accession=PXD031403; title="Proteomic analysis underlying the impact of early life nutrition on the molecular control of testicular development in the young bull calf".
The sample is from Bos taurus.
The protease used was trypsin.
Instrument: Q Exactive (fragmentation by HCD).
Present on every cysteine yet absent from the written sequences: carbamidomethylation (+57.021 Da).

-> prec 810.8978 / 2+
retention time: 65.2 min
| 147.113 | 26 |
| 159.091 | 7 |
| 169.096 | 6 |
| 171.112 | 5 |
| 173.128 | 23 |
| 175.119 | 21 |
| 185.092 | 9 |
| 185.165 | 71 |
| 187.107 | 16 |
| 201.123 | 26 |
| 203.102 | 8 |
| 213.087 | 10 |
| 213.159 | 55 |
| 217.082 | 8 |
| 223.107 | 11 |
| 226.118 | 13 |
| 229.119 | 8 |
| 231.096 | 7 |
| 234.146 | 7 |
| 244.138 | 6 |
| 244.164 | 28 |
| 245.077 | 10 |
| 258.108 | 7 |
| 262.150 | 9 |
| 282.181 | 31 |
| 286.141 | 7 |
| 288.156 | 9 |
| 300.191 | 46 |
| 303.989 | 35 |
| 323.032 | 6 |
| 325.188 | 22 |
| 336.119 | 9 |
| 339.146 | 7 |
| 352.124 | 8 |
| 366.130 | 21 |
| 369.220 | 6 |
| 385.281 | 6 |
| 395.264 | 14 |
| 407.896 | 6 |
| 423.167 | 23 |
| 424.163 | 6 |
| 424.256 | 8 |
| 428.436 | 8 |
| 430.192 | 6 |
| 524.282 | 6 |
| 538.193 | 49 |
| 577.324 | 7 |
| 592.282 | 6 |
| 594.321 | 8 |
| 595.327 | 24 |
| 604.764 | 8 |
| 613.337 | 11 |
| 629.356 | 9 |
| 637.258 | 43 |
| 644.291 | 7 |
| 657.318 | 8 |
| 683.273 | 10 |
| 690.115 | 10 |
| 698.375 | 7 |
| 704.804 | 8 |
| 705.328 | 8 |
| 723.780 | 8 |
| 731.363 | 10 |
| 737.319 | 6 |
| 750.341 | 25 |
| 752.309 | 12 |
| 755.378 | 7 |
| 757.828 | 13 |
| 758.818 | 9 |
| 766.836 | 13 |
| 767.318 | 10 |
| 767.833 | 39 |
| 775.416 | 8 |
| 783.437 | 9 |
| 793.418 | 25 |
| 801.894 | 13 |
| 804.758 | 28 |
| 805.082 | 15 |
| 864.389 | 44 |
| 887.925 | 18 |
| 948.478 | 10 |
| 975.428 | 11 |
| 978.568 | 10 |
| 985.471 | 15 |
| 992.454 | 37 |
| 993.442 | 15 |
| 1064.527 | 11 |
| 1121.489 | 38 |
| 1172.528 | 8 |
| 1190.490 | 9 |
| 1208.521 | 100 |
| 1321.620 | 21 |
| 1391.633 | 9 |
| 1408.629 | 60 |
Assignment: unidentified
Precursor neutral mass: 1619.781 Da